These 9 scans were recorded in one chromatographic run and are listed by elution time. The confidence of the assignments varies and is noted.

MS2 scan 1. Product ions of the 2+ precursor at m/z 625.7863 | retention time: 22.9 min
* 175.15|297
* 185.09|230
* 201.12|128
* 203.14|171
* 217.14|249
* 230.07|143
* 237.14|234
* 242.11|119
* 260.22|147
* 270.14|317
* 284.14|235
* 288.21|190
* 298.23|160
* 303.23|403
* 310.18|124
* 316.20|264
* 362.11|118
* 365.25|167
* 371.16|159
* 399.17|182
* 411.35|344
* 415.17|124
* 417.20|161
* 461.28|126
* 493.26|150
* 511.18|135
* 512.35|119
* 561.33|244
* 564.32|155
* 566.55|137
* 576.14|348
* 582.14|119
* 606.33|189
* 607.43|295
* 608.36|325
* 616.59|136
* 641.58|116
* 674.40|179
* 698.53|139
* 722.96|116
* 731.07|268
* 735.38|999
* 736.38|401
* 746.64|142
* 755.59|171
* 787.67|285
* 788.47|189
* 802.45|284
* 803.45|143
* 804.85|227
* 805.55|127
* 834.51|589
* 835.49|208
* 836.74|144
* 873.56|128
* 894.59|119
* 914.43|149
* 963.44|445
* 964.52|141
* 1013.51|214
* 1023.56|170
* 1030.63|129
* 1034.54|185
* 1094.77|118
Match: TN[Deamidated]AEVGNAQMSK
Conf.: very likely
Mods: deamidation on N2 | Formula: C49H83N15O21S | Calculated mass: 1249.5609 Da | Error: -2.3 ppm | Share of listed intensity explained: 34% | Cleavages seen: 7 of 11 | Precursor neutral mass: 1249.558 Da
Annotation: 217.14 -> b(2) | 260.22 -> a(3) | 270.14 -> b(3)-H2O | 288.21 -> b(3) | 365.25 -> y(3) | 399.17 -> b(4)-H2O | 417.20 -> b(4) | 493.26 -> y(4) | 564.32 -> y(5) | 735.38 -> y(7) | 736.38 -> y(7) 13C | 834.51 -> y(8) | 835.49 -> y(8) 13C | 963.44 -> y(9) | 964.52 -> y(9) 13C | 1034.54 -> y(10)

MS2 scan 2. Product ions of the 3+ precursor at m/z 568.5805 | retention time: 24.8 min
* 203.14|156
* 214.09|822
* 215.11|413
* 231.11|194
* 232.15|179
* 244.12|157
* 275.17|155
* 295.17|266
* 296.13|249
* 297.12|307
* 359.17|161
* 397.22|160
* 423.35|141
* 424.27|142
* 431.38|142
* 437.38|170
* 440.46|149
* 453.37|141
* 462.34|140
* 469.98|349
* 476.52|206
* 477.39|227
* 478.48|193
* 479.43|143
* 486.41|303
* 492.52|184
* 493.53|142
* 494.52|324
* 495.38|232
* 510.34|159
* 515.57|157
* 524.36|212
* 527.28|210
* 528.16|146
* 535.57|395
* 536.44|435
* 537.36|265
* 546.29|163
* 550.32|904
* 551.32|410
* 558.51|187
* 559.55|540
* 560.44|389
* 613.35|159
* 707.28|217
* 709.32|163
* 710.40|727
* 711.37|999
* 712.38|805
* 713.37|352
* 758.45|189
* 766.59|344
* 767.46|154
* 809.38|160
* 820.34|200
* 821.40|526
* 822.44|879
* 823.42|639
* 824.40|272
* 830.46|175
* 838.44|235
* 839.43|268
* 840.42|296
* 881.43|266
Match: ATNGNN[Deamidated]HLGGDDFDQK
Conf.: long shot
Alternatives: ATNGN[Deamidated]NHLGGDDFDQK, long shot; ATN[Deamidated]GNNHLGGDDFDQK, long shot
Localization is not certain.
Precursor neutral mass: 1702.720 Da
Annotation for the leading candidate: 275.17 -> y(2) | 709.32 -> y(13)²⁺ | 710.40 -> b(7) | 766.59 -> y(14)²⁺ | 881.43 -> y(8)

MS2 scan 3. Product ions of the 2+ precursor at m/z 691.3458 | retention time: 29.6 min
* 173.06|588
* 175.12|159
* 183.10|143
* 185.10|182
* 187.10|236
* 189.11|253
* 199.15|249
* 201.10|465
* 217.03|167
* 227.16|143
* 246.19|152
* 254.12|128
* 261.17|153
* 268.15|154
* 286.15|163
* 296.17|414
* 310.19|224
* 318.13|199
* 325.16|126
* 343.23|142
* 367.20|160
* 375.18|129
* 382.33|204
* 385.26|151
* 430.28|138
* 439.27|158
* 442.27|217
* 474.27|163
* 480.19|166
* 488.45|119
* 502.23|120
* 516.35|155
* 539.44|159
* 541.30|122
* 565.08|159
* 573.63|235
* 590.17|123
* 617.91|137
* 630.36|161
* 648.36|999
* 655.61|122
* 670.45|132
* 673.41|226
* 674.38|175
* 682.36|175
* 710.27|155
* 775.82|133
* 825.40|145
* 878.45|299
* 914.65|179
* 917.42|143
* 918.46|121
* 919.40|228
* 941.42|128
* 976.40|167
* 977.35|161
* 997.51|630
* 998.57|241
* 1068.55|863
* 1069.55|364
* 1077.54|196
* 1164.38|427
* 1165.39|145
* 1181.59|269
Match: VTIAGN[Deamidated]DATVEKY
Conf.: near certain
Mods: deamidation on N6 | Formula: C60H96N14O23 | Calculated mass: 1380.6773 Da | Error: -0.2 ppm | Share of listed intensity explained: 39% | Cleavages seen: 8 of 12 | Precursor neutral mass: 1380.677 Da
Annotation: 173.06 -> a(2) | 183.10 -> b(2)-H2O | 201.10 -> b(2) | 286.15 -> a(3) | 296.17 -> b(3)-H2O | 310.19 -> y(2) | 367.20 -> b(4)-H2O | 385.26 -> b(4) | 439.27 -> y(3) | 442.27 -> b(5) | 682.36 -> parent-H2O²⁺ | 710.27 -> y(6) | 825.40 -> y(7) | 997.51 -> y(9) | 998.57 -> y(9) 13C | 1068.55 -> y(10) | 1069.55 -> y(10) 13C | 1181.59 -> y(11)

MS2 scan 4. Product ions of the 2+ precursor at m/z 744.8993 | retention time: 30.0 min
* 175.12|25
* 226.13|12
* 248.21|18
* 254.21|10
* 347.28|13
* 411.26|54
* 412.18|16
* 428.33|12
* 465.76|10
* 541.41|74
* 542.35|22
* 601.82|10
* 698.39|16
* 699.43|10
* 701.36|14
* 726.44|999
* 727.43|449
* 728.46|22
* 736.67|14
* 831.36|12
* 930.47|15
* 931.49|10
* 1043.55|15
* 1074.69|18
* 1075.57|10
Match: N[Deamidated]GNKSDVDVIVVTK
Conf.: likely
Alternatives: NGN[Deamidated]KSDVDVIVVTK, long shot
Localization is not certain.
Precursor neutral mass: 1487.784 Da
Annotation for the leading candidate: 248.21 -> y(2) | 347.28 -> y(3) | 541.41 -> y(5)-H2O | 698.39 -> b(7)-H2O | 831.36 -> b(8) | 930.47 -> b(9) | 931.49 -> b(9) 13C | 1043.55 -> b(10)

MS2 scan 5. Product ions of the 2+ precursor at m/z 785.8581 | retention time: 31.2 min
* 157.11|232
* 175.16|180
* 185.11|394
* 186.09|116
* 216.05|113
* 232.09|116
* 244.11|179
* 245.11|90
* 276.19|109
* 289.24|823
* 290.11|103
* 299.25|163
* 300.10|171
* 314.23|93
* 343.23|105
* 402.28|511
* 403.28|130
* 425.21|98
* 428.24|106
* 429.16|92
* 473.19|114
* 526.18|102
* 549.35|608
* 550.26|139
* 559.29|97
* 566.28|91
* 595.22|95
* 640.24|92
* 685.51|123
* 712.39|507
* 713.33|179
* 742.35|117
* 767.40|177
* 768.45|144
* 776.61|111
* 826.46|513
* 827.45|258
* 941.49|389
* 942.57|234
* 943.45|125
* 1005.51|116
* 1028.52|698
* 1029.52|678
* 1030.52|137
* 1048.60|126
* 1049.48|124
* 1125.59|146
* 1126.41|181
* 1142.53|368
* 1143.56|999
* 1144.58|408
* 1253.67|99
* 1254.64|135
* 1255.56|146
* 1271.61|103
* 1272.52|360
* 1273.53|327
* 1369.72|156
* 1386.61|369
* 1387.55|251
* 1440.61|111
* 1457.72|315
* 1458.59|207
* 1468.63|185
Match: IANEN[Deamidated]SDNYFIGGR
Conf.: likely
Alternatives: IAN[Deamidated]ENSDNYFIGGR, long shot; IANENSDN[Deamidated]YFIGGR, long shot
Localization is not certain.
Precursor neutral mass: 1569.702 Da
Annotation for the leading candidate: 157.11 -> y(1)-H2O or a(2) | 175.16 -> y(1) | 185.11 -> b(2) | 232.09 -> y(2) | 289.24 -> y(3) | 299.25 -> b(3) | 402.28 -> y(4) | 403.28 -> y(4) 13C | 428.24 -> b(4) | 526.18 -> b(5)-NH3 | 549.35 -> y(5) | 550.26 -> y(5) 13C | 712.39 -> y(6) | 713.33 -> y(6) 13C | 826.46 -> y(7) | 827.45 -> y(7) 13C | 941.49 -> y(8) | 942.57 -> y(8) 13C | 1005.51 -> b(9)-NH3 | 1028.52 -> y(9) | 1143.56 -> y(10) | 1144.58 -> y(10) 13C | 1254.64 -> a(11) or y(11)-H2O | 1255.56 -> y(11)-NH3 | 1272.52 -> y(11) | 1273.53 -> y(11) 13C | 1386.61 -> y(12) | 1387.55 -> y(12) 13C | 1440.61 -> y(13)-NH3 | 1457.72 -> y(13) | 1458.59 -> y(13) 13C

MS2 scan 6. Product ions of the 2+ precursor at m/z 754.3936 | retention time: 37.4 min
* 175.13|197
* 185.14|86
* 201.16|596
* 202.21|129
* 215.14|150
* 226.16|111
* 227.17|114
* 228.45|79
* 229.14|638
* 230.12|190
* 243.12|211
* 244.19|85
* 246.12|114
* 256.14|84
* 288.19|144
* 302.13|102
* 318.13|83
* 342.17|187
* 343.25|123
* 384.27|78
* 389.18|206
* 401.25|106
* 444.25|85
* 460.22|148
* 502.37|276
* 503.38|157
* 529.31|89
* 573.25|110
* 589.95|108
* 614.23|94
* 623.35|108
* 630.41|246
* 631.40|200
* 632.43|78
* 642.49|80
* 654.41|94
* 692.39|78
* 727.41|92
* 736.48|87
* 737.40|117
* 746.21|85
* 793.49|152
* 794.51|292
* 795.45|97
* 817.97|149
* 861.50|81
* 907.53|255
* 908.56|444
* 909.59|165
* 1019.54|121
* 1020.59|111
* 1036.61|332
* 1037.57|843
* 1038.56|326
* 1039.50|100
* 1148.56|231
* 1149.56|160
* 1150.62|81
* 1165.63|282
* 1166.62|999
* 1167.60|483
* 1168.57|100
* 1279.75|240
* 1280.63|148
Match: DLLEENYQTLIR with an M+1 precursor
Conf.: toss-up
Alternatives: DLLEEN[Deamidated]YQTLIR, long shot; DLLEENYQ[Deamidated]TLIR, long shot
Either deamidation, or the instrument picked a heavier isotope.
Precursor neutral mass: 1506.773 Da (M+1 peak)
Annotation for the leading candidate: 175.13 -> y(1) | 201.16 -> a(2) | 229.14 -> b(2) | 288.19 -> y(2) | 342.17 -> b(3) | 384.27 -> y(3)-NH3 | 401.25 -> y(3) | 502.37 -> y(4) | 630.41 -> y(5) | 793.49 -> y(6) | 907.53 -> y(7) | 1019.54 -> y(8)-NH3 | 1036.61 -> y(8) | 1148.56 -> y(9)-NH3 | 1149.56 -> y(9)-NH3 13C | 1165.63 -> y(9)

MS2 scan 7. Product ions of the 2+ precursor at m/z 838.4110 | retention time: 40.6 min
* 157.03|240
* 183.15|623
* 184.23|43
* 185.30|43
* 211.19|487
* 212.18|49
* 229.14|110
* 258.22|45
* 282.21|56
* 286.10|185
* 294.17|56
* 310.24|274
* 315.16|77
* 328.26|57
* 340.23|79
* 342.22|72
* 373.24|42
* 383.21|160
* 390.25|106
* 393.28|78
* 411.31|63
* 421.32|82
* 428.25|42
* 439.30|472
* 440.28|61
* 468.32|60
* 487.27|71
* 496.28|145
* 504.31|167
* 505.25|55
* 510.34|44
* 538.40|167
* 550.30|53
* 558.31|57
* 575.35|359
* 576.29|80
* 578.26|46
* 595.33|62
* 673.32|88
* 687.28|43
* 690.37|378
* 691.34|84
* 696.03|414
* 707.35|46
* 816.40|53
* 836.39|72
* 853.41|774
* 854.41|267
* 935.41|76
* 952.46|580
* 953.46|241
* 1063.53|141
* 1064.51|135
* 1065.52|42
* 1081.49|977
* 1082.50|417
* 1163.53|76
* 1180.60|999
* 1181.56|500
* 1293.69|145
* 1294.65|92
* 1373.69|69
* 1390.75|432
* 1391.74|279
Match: [Carbamyl]-LEPIVEVYDANNEK
Conf.: likely
Precursor neutral mass: 1674.807 Da
Annotation: 157.03 -> b(1) | 286.10 -> b(2) | 373.24 -> y(3)-NH3 | 383.21 -> b(3) | 390.25 -> y(3) | 468.32 -> a(4) | 487.27 -> y(4)-NH3 | 496.28 -> b(4) | 504.31 -> y(4) | 505.25 -> y(4) 13C | 558.31 -> y(5)-NH3 | 575.35 -> y(5) | 576.29 -> y(5) 13C | 595.33 -> b(5) | 673.32 -> y(6)-NH3 | 690.37 -> y(6) | 691.34 -> y(6) 13C | 696.03 -> y(12)²⁺ | 707.35 -> b(6)-NH3 | 836.39 -> y(7)-NH3 | 853.41 -> y(7) | 854.41 -> y(7) 13C | 935.41 -> y(8)-NH3 | 952.46 -> y(8) | 953.46 -> y(8) 13C | 1063.53 -> y(9)-H2O | 1081.49 -> y(9) | 1082.50 -> y(9) 13C | 1163.53 -> y(10)-NH3 | 1180.60 -> y(10) | 1181.56 -> y(10) 13C | 1293.69 -> y(11) | 1294.65 -> y(11) 13C | 1373.69 -> y(12)-NH3 | 1390.75 -> y(12) | 1391.74 -> y(12) 13C

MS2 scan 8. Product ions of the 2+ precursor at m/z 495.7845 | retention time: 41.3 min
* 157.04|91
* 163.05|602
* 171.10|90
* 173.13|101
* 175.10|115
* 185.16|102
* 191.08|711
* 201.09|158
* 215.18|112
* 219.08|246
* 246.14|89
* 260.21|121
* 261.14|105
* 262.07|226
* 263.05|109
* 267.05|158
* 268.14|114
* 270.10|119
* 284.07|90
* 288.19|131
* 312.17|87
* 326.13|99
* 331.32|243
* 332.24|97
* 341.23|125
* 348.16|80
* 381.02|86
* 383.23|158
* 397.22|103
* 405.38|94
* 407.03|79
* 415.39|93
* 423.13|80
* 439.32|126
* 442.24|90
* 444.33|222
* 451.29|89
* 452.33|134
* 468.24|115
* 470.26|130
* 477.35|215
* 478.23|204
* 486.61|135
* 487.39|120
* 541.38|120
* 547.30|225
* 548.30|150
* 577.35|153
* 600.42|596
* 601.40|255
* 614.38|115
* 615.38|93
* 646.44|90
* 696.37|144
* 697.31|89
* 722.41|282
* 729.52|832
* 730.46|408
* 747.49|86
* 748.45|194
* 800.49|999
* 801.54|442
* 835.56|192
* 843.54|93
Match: [Carbamyl]-FAEGVLAIK
Conf.: likely
Precursor neutral mass: 989.554 Da
Annotation: 163.05 -> a(1) | 191.08 -> b(1) | 260.21 -> y(2) | 262.07 -> b(2) | 331.32 -> y(3) | 444.33 -> y(4) | 547.30 -> b(5) | 600.42 -> y(6) | 601.40 -> y(6) 13C | 729.52 -> y(7) | 730.46 -> y(7) 13C | 800.49 -> y(8) | 801.54 -> y(8) 13C

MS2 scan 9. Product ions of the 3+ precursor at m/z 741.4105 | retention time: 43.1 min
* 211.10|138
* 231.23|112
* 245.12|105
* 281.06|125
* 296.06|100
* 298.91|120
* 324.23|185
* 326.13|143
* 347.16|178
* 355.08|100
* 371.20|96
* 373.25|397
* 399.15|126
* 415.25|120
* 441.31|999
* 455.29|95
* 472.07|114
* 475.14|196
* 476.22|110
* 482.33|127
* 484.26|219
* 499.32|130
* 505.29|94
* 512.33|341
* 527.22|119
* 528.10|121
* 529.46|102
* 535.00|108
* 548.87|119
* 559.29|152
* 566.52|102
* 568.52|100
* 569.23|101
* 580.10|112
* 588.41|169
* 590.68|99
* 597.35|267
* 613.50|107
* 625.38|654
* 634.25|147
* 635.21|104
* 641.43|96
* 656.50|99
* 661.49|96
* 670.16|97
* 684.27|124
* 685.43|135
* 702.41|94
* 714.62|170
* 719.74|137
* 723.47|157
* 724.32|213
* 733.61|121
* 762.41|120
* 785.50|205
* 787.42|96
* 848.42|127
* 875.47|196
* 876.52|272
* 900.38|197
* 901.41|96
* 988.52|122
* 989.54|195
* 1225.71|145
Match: DEN[Deamidated]GKLLEPVELVIISVPEK
Conf.: very likely
Mods: deamidation on N3 | Formula: C100H168N22O34 | Calculated mass: 2221.2093 Da | Error: +0.2 ppm | Share of listed intensity explained: 22% | Cleavages seen: 8 of 19 | Precursor neutral mass: 2221.210 Da
Annotation: 245.12 -> b(2) | 373.25 -> y(3) | 399.15 -> b(4)-H2O | 455.29 -> y(4)-NH3 | 499.32 -> b(9)²⁺ or y(9)²⁺ | 527.22 -> b(5)-H2O | 548.87 -> b(10)²⁺ | 559.29 -> y(5) | 613.50 -> y(11)²⁺ or b(11)²⁺ | 670.16 -> b(12)²⁺ | 785.50 -> y(7) | 900.38 -> b(8) | 901.41 -> b(8) 13C | 989.54 -> y(18)²⁺ | 1225.71 -> y(11)

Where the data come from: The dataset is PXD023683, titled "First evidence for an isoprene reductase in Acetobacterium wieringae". Conditions of this sample: organism: enrichment culture (Acetobacterium wieringae and Comamonas sp.); material: cells; medium: H2/bicarbonate minimal medium; treatment: no isoprene; time: 10 days. Digested with trypsin. Note that the data were acquired on Orbitrap Fusion Lumos with HCD fragmentation. Fragments were measured at unit resolution, so match them within 0.5 m/z.